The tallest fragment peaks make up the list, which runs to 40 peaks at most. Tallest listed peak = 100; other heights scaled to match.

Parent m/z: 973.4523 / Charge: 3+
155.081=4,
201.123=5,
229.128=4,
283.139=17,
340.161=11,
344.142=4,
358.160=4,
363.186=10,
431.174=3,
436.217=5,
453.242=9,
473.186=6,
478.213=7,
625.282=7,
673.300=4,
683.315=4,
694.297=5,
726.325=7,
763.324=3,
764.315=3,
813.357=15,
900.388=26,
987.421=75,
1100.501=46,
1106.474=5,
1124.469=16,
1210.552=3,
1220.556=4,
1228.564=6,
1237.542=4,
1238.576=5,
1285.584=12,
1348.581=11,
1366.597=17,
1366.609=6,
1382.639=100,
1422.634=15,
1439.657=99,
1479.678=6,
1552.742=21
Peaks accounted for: 155.081: GP internal | 201.123: b2 | 283.139: PGQ internal | 340.161: GPGQ internal | 344.142: LDD internal | 358.160: DLE internal | 363.186: y3 | 431.174: SLDD internal | 473.186: DDLE internal | 478.213: y4 | 625.282: y5 | 683.315: y13-NH3^2 | 694.297: b6 | 726.325: y6 | 763.324: b7-H2O | 764.315: b7-NH3 | 813.357: y7 | 900.388: y8 | 987.421: y9 | 1100.501: y10 | 1124.469: b10 | 1210.552: y11-H2O | 1228.564: y11 | 1237.542: b11 | 1285.584: y12 | 1348.581: b12-H2O | 1366.597: b12 | 1382.639: y13 | 1422.634: y14-NH3 | 1439.657: y14 | 1479.678: b13 | 1552.742: y15
Candidates: {"ISENSYSLDDLEIGPGQLSSSTFDSEK": "secure"}
PTMs: none; Elemental formula: C124H192N30O51; Precursor mass error: -0.1 ppm; Explained intensity: 93%; Cleavages seen: 17 of 26; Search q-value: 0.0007; Source protein: LIM domain and actin-binding protein 1 (LIMA1, Q9UHB6); Measured neutral mass: 2917.335 Da

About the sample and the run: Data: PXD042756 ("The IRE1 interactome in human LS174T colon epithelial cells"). The sample was sourced from Homo sapiens. Sample details: strain: LS174T; material: colon epithelial cell line. The proteins were cleaved with trypsin. MS instrument: Q Exactive. Multiply charged fragments may be listed at their singly charged m/z, since the data were charge-deconvoluted.